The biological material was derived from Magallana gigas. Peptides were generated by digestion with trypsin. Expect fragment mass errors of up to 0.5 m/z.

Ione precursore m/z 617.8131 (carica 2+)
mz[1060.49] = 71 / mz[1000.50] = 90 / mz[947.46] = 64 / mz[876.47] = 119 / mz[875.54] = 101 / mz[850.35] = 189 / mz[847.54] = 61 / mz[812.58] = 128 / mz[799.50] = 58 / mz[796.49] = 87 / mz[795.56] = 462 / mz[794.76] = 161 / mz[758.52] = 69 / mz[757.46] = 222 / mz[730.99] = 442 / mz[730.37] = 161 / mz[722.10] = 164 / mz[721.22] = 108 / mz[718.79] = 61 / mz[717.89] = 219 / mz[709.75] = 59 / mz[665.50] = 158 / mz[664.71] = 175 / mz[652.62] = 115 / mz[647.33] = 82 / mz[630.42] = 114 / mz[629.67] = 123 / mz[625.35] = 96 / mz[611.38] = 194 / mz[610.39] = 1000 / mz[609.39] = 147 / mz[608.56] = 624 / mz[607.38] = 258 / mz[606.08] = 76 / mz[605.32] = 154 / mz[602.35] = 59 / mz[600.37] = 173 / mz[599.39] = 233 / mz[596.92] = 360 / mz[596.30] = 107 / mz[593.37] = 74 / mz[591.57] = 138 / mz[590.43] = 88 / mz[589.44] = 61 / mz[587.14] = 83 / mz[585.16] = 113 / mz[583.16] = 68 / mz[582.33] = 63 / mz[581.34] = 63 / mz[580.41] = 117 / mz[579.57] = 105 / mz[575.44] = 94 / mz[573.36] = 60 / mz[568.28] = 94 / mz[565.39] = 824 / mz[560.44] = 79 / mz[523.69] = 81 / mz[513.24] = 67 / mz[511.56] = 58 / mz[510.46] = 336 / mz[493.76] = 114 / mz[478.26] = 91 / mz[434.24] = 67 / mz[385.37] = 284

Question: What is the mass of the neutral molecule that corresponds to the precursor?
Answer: From (m/z − 1.00728) × 2 we get 1233.612 Da.

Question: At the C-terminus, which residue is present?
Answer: Arginine (R).

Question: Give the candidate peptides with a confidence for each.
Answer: FSDQFPQPLR
Certainty: 99%
Also possible: nothing close

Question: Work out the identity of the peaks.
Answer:
y3 385.37
b4 478.26
y4 513.24
y5-NH3 593.37
prec-H2O^2+ 608.56
y5 610.39
y5 iso1 611.38
b5 625.35
y6 757.46
y6 iso1 758.52
b7 850.35
b8 947.46
y8 1000.50
b9 1060.49

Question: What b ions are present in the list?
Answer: b4, b5, b7, b8 and b9.

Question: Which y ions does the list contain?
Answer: y3, y4, y5, y6 and y8.

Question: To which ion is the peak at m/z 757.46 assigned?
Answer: The peak at m/z 757.46 comes from y6, that is, the last 6 residues (FPQPLR), charge 1+.

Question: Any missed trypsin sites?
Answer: It has none.